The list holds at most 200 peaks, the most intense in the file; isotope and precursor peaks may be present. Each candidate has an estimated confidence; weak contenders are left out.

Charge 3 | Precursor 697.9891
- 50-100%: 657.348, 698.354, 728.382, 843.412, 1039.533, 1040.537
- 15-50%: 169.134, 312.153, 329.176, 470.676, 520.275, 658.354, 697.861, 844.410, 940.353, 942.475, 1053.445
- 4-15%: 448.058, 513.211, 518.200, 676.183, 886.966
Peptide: TM[Oxidation]DDM[Oxidation]GKEIPVDAPWQAR (0.90)
PTMs: oxidation on M2 and oxidation on M5
Formula: C88H138N24O31S2
Error: +2.6 ppm
Cleavages seen: 6 of 17
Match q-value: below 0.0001
Organism: Mus musculus
Precursor neutral mass: 2090.945 Da
Residues the ladder does not order: T1-E8, P14-R18
Assignments:
329.176 → y5 2+
470.676 → b8 2+
518.200 → b9-H2O 2+
520.275 → y9 2+
657.348 → y5
658.354 → y5 isotope
728.382 → y6
843.412 → y7
844.410 → y7 isotope
940.353 → b8
942.475 → y8
1039.533 → y9
1040.537 → y9 isotope
1053.445 → b9

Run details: The sample originates from Mus musculus. The proteins underwent trypsin digestion. Acquisition details: instrument Orbitrap Exploris 480, fragmentation HCD.